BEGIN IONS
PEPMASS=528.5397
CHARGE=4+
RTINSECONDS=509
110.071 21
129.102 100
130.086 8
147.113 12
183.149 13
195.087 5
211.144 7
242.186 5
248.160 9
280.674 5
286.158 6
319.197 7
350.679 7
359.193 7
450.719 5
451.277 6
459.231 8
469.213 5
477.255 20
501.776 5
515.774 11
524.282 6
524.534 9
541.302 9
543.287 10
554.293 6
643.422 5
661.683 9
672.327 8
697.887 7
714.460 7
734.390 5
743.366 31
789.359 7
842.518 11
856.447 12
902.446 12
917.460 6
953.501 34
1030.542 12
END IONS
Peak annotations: y1 +K = 147.113 | y2 +T = 248.160 | y3 +A = 319.197 | y5 +SH = 543.287 | y6 +Q(deam) = 672.327 | y7 +A = 743.366 | y8 +L = 856.447 | y8 3+ = 286.158 | y9 +P = 953.501 | y9 2+ = 477.255 | y10 2+ +K = 541.302 | y13 2+ +AEI = 697.887 | y15 3+ +HE = 554.293 | y18 3+ +KGH = 661.683 | b2 2+ +KK = 129.102 | b4 +GH = 451.277 | b6 2+ +HE = 359.193 | b8 +AE = 917.460 | b8 2+ = 459.231 | b9 +I = 1030.542 | b9 2+ = 515.774 | y1-NH3 = 130.086 | b6-NH3 2+ = 350.679 | b8-NH3 2+ = 450.719 | precursor-NH3 4+ = 524.282 | int. PL-CO = 183.149 | int. GH = 195.087 | int. PL = 211.144 | int. IK = 242.186 | imm H = 110.071 | precursor-NH3 4+ isotope = 524.534
Putative peptide: KKGHHEAEIKPLAQ(deam)SHATK [0.70]; else KKGHHEAELKPLAQ(deam)SHATK [0.30]
Mass alone cannot separate the I and L versions.

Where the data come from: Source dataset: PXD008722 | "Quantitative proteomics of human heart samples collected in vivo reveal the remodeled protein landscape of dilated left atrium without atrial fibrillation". The sample was taken from Homo sapiens. Recorded for this sample: material: right atrium biopsy; clinical group: mitral valve regurgitation; fraction: 1. The digest was prepared with trypsin. For these measurements the instrument was Q Exactive and fragmentation was done by HCD.